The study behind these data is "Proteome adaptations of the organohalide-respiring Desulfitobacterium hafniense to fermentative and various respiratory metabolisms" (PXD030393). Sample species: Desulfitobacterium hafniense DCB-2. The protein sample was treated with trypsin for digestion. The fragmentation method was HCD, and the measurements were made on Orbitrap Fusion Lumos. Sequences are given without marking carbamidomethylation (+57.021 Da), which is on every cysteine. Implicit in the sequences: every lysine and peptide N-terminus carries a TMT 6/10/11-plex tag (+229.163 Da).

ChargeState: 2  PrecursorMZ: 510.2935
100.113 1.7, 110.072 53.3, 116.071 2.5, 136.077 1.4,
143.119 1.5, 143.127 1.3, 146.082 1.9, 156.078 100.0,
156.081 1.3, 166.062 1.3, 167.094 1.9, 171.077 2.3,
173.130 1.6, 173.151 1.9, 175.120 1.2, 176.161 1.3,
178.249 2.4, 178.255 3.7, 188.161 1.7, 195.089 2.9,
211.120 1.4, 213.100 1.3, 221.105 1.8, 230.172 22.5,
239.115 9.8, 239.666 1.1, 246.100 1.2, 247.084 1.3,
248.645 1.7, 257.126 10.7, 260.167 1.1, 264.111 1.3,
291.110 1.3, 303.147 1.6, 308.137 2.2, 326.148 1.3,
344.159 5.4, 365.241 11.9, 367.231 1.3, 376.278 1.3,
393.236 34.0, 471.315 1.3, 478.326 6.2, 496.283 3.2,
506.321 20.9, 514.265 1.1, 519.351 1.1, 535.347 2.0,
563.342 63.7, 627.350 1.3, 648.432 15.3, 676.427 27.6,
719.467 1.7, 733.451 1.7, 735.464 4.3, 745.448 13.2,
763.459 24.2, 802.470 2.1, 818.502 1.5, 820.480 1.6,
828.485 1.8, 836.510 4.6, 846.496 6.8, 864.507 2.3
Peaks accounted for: y1 (156.08), y2 (257.13), y3 (344.16), y5 (514.27), y6 (627.35), b1 (393.24), b2 (506.32), b3 (563.34), b4 (676.43), b5 (763.46), b6 (864.51), y2-H2O (239.12), y3-H2O (326.15), b5-H2O (745.45), b6-H2O (846.50), a1 (365.24), a2 (478.33), a3 (535.35), a4 (648.43), a5 (735.46), a6 (836.51), immonium H (110.07), immonium Y (136.08), whole tag (230.17)
Peptide: YIGISTH
Confidence: almost certain, 98%
Modified residues: only the fixed ones; Molecular formula: C44[13C]4H75N10[15N]O13; Theoretical neutral mass: 1018.5650 Da; Mass error: +7.3 ppm; Intensity explained: 87%; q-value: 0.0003; Source protein: Aldo/keto reductase (Dhaf_3563, B8FQC0); Observed mass: 1018.572 Da; Order not shown by the fragments: none